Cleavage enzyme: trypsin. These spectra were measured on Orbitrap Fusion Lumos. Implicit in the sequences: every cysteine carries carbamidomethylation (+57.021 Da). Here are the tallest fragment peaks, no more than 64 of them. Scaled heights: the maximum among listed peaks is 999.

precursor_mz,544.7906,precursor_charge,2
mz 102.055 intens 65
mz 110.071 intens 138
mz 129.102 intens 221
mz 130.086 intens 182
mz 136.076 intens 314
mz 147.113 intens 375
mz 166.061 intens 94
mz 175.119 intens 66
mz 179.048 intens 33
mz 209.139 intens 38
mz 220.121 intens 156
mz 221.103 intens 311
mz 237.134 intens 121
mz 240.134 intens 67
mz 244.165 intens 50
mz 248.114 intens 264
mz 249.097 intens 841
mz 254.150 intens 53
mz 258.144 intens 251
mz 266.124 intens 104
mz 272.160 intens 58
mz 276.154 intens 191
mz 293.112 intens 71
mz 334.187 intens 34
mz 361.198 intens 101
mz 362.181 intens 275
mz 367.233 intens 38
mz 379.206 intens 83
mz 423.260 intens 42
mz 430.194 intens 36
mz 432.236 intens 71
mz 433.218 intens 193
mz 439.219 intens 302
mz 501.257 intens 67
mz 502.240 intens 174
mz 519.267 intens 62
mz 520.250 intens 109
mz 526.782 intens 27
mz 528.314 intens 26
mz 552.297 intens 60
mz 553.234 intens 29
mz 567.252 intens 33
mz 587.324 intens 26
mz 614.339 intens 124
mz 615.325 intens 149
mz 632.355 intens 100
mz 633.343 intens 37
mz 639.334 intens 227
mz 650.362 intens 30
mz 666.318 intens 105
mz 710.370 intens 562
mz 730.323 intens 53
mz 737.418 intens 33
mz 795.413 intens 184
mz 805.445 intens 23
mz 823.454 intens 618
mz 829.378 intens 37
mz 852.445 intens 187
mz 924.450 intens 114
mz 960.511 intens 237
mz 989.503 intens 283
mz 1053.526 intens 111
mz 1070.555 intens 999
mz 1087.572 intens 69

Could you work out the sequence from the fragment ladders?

Precursor neutral mass is 1087.567 Da (m/z 544.7906, charge state 2+).

The y series is read from the C-terminus and starts from water plus a proton (19.018):
y1 147.113: +128.095 = K
y2 276.154: +129.041 = E
y3 439.219: +163.065 = Y
y4 552.297: +113.078 = L/I
y5 639.334: +87.037 = S
y6 710.370: +71.036 = A
y7 823.454: +113.084 = L/I
y8 960.511: +137.057 = H
Delta (MH+ - last y): 128.06 = Q

b ladder, starting at 1.007 for a proton, read from the N-terminus:
b2 266.124: +265.117 = possibly H + Q
b3 379.206: +113.082 = L/I
b 650.362: +271.156 = unidentified residues
Mass difference, last b ion to MH+ minus H2O: 420.20 = unidentified residues

Calculated mass 1087.566 Da; matched peptide QHLASIYEK. The mass differences alone cannot distinguish L from I.

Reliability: 0.99
Fragment matches: immonium E at 102.055, immonium H at 110.071, y1-18 at 129.102, y1-17 at 130.086, immonium Y at 136.076, y1 at 147.113, b2-18 at 248.114, b2-17 at 249.097, int LAS-18 at 254.150, y2-18 at 258.144, b2 at 266.124, int LAS at 272.160, y2 at 276.154, int YE at 293.112, b3-18 at 361.198, b3-17 at 362.181, b3 at 379.206, b4-18 at 432.236, b4-17 at 433.218, y3 at 439.219, b5-18 at 519.267, b5-17 at 520.250, y4 at 552.297, b6-18 at 632.355, y5 at 639.334, b6 at 650.362, y6 at 710.370, b7-18 at 795.413, y7-18 at 805.445, y7 at 823.454, b8-18 at 924.450, y8 at 960.511